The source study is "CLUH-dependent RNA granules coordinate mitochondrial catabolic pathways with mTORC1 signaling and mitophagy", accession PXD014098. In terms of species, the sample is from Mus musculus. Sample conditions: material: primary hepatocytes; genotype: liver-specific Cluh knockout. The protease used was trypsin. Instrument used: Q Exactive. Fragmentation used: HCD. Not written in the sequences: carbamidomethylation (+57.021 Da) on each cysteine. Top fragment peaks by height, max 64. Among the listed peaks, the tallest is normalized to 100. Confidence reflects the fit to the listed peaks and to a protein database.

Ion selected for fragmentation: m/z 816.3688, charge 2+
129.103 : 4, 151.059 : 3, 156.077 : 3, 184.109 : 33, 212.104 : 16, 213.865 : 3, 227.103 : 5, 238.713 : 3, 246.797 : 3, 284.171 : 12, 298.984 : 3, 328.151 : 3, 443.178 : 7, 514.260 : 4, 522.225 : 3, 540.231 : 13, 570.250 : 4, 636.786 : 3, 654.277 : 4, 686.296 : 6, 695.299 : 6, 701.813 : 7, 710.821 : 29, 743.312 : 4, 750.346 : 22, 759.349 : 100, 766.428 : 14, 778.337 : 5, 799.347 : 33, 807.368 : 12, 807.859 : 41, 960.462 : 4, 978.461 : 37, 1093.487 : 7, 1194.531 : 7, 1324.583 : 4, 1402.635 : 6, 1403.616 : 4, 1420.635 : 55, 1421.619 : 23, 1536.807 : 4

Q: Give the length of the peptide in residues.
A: It has 14 residues.

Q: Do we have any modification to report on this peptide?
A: None to report.

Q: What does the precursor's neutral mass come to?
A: 1630.723 Da, which is the difference m/z − 1.00728 multiplied by 2.

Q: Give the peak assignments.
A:
284.17  y2 +HK
514.26  y4 +TE
978.46  y8
1093.49  y9 +D
1194.53  y10 +T
1420.64  y12 +PE
710.82  y12²⁺
759.35  y13²⁺ +P
212.10  b2 +NP
654.28  b6
743.31  b13²⁺
129.10  y1-H2O
960.46  y8-H2O
1402.64  y12-H2O
1403.62  y12-NH3
701.81  y12-H2O²⁺
750.35  y13-H2O²⁺
522.23  b5-NH3
184.11  a2
807.37  prec-H2O²⁺
807.86  prec-NH3²⁺
227.10  internal-PE
328.15  internal-PET
443.18  internal-PETD
540.23  internal-PPETD
695.30  internal-PTEHTE

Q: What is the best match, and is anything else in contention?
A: NPPETDPTEHTEHK
Probability correct: 99%

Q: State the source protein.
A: Carboxylesterase 1C (Ces1c, P23953), residues 541 to 554.